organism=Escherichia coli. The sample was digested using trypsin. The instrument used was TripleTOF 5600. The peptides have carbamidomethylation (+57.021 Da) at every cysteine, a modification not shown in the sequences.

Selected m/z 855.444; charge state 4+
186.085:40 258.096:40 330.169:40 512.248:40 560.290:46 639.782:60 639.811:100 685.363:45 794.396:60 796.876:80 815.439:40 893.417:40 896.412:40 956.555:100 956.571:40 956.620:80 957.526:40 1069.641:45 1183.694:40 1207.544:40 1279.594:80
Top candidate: [Dimethyl]-HHQTYVNNANAALESLPEFANLPVEELITK[Dimethyl]
Confidence in the match: 40%
Could also be: anything else - 60%
Precursor neutral mass: 3417.747 Da
Explained peaks:
* 330.169 = LES internal
* 639.811 = b11(2+)
* 794.396 = b6
* 956.571 = y8
* 1069.641 = y9
* 1183.694 = y10
* 1207.544 = b10